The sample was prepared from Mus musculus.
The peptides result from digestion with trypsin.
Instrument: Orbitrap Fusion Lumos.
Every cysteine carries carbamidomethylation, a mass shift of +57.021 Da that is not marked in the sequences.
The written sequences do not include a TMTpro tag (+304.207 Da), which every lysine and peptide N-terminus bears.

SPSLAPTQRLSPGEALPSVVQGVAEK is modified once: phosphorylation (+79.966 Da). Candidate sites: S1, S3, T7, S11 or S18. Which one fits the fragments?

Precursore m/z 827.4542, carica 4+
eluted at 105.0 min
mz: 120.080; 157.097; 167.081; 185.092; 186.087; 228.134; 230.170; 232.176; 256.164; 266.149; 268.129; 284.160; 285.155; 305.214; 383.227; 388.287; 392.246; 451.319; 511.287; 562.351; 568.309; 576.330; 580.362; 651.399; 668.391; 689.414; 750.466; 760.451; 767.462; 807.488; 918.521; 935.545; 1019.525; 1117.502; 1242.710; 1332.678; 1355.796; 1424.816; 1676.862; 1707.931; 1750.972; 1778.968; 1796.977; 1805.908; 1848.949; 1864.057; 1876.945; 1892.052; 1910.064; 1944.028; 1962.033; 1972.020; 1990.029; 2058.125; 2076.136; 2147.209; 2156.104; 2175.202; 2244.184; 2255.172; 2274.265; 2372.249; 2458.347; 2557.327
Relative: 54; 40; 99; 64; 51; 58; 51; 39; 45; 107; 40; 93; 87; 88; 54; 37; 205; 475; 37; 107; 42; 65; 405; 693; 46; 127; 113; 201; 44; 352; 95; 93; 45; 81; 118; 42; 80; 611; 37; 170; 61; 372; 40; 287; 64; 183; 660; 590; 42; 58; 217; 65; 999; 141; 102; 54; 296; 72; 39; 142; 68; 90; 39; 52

S11 is the site: SPSLAPTQRLS(ph)PGEALPSVVQGVAEK. Localization to S11 is in line with b_9 at 1242.710 and b_10 at 1355.796; localization to T7 is not. b_14 at 1805.908, b_15 at 1876.945 and b_16 at 1990.029: consistent with S11, not with S18. ion(s): b_4 at 689.414, b_5 at 760.451 and b_9 at 1242.710 | fits: S11 | does not fit: S3.

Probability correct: 0.99
What each peak is:
mz,ion
157.097,int. GV
167.081,int. PS-H2O
185.092,int. PS
186.087,int. QG
228.134,int. VQ
266.149,int. PSV-H2O
284.160,int. PSV
285.155,int. VQG
305.214,whole tag
383.227,int. LAPT
392.246,b_1
451.319,y_1
511.287,int. PSVVQ
562.351,y_2-H2O
568.309,int. PSVVQG
576.330,b_3
580.362,y_2
651.399,y_3
689.414,b_4
750.466,y_4
760.451,b_5
807.488,y_5
918.521,y_6-NH3
935.545,y_6
1242.710,b_9
1355.796,b_10
1424.816,b_11-H3PO4
1676.862,b_13
1707.931,b_14-H3PO4
1778.968,b_15-H3PO4
1805.908,b_14
1848.949,a_15
1876.945,b_15
1892.052,b_16-H3PO4
1962.033,a_16
1972.020,b_16-H2O
1990.029,b_16
2076.136,b_18-H3PO4
2156.104,b_18-H2O
2175.202,b_19-H3PO4
2255.172,b_19-H2O
2274.265,b_20-H3PO4
2372.249,b_20
2557.327,b_22